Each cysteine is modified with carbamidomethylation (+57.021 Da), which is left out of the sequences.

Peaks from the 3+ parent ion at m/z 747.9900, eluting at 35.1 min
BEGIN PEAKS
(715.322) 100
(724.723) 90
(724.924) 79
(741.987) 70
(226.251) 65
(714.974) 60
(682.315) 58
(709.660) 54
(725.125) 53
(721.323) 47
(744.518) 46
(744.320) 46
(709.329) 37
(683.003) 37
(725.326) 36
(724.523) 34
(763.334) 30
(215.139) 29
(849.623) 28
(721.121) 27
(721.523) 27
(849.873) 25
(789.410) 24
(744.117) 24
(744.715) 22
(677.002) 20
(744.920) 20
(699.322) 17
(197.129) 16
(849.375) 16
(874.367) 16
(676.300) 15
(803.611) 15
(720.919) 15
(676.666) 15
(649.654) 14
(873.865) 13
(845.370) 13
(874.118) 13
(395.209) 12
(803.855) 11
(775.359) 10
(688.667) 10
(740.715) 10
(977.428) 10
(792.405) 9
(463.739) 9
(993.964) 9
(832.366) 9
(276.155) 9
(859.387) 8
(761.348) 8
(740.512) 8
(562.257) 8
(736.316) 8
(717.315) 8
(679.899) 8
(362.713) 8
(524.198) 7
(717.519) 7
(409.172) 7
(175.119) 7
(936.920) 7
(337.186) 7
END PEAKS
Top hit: EKDS[Phospho]PRS[Phospho]QLDHPTTESVR (60%)
Observed mass: 2240.948 Da
Peak assignments:
precursor-H2O 3+: 741.987
y12 2+: 725.326
y7: 789.410
y7 2+: 395.209
y8 2+: 463.739
y1: 175.119

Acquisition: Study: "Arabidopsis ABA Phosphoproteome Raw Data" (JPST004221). Source organism: Arabidopsis thaliana. The digesting enzyme was trypsin. Instrument: Q Exactive; fragmentation: HCD.